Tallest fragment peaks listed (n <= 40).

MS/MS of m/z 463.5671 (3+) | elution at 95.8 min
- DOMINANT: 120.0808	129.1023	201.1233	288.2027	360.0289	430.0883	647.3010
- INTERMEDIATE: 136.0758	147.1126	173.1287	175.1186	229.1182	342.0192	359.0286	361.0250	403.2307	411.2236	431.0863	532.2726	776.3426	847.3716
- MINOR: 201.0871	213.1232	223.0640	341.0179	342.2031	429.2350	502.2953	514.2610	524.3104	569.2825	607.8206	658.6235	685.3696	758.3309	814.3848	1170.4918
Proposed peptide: DIISIAEDEDLR (confident, 99%)
Molecular formula: C58H97N15O24; Mass error: -2.6 ppm; Protein match: X-ray repair cross-complementing protein 6 (XRCC6, P12956); Location: 219-230; Neutral mass: 1387.679 Da
What each peak is: 175.1186 -> y1; 201.0871 -> int. AE; 201.1233 -> a2; 229.1182 -> b2; 288.2027 -> y2; 342.2031 -> b3; 403.2307 -> y3; 411.2236 -> b4-H2O; 429.2350 -> b4; 514.2610 -> y4-H2O; 524.3104 -> b5-H2O; 532.2726 -> y4; 647.3010 -> y5; 758.3309 -> y6-H2O; 776.3426 -> y6; 847.3716 -> y7

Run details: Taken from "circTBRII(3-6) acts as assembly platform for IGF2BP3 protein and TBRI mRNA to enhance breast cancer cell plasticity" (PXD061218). Sampled organism(s): Homo sapiens. Experimental condition: strain: MDA-MB-231; material: cell lysate; extract: RNA pull-down with biotinylated antisense probe, on-bead tryptic digest. Proteolytic enzyme: trypsin. Instrument used: Orbitrap Exploris 480. Fragmentation used: HCD.